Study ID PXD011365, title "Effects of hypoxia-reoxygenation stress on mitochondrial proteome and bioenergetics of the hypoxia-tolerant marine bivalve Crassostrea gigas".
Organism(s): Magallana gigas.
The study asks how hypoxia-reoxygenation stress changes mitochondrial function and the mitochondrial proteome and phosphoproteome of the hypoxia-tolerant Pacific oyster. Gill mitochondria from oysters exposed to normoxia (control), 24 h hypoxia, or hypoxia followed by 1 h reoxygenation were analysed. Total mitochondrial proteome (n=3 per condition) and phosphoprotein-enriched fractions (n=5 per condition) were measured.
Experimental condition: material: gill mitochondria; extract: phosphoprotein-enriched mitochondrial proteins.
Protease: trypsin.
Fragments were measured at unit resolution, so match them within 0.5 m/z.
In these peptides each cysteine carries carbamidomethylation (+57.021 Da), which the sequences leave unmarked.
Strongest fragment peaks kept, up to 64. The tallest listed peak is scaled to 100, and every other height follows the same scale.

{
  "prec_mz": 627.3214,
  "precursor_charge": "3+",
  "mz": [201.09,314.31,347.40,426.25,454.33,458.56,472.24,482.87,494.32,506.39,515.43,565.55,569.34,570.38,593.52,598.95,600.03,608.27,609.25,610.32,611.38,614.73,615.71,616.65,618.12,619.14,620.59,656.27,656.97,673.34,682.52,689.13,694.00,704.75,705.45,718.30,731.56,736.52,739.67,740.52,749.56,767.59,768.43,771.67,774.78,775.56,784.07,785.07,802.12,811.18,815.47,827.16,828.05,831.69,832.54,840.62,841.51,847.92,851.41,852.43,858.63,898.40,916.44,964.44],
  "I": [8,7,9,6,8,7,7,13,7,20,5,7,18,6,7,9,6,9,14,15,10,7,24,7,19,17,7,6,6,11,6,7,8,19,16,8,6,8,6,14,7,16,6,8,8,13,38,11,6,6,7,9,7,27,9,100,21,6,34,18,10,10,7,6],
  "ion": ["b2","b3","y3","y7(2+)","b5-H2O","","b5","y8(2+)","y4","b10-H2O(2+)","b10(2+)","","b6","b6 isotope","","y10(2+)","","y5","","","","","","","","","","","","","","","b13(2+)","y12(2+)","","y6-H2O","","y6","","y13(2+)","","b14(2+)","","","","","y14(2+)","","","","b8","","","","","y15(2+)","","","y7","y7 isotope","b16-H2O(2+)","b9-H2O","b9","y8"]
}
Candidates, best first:
1. SLLSAPDMTLDQNFSLK	very high
Elemental formula: C82H134N20O28S; Error: +1.4 ppm; Backbone bonds with an ion: 13 of 16; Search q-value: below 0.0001; Precursor neutral mass: 1878.942 Da; Order not fixed by the main ion series: S1-L2, S15-K17